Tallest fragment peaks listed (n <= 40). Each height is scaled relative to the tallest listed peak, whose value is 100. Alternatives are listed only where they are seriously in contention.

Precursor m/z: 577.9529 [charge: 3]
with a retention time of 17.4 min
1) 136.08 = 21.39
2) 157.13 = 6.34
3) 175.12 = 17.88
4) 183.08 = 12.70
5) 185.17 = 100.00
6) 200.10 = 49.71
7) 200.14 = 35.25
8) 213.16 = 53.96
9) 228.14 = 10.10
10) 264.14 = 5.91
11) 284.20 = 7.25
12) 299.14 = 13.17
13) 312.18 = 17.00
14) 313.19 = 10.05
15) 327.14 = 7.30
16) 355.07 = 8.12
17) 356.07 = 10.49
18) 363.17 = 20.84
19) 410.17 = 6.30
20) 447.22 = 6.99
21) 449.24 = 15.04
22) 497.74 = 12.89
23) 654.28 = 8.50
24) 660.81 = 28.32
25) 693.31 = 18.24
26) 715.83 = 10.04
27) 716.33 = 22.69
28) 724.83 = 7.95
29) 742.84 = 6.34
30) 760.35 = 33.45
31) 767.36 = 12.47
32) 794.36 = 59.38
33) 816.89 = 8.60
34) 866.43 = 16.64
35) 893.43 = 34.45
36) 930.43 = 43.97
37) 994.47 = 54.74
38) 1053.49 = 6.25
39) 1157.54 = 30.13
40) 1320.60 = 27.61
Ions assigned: {"y(1) +R": 175.12, "y(2) +H": 312.18, "y(3) +H": 449.24, "y(5) +DE": 693.31, "y(6) +T": 794.36, "y(7) +V": 893.43, "y(7)^2": 447.22, "y(8) +T": 994.47, "y(8)^2": 497.74, "y(9) +Y": 1157.54, "y(10) +Y": 1320.60, "y(10)^2": 660.81, "y(11)^2 +Q": 724.83, "y(12)^2 +A": 760.35, "y(13)^2 +L": 816.89, "b(2) +VL": 213.16, "b(3) +A": 284.20, "y(11)-H2O^2": 715.83, "y(11)-NH3^2": 716.33, "a(2)": 185.17, "p^2": 866.43, "AQ internal": 200.10, "YY-CO internal": 299.14, "LAQ internal": 313.19, "YY internal": 327.14, "AQY internal": 363.17, "Y immonium": 136.08}
First choice: VLAQYYTVTDEHHR
Chance of being right: 99%
Not ruled out: -
Modified residues: none | Formula: C77H114N22O24 | Theoretical neutral mass: 1730.8376 Da | Precursor error: -0.4 ppm | Matched intensity: 80% | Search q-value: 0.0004 | Species: Homo sapiens | Stretches of unproven order: D10-E11

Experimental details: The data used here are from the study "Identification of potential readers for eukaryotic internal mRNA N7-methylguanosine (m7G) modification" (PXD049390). Source species: Homo sapiens. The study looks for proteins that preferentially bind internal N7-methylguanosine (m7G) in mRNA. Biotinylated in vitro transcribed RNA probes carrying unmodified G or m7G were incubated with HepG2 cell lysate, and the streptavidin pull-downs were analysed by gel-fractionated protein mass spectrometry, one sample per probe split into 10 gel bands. Sample details: strain: HepG2; material: cell lysate; extract: biotinylated RNA probe streptavidin pull-down; fraction: gel band 04. Proteolysis: trypsin. Instrument | Orbitrap Fusion Lumos.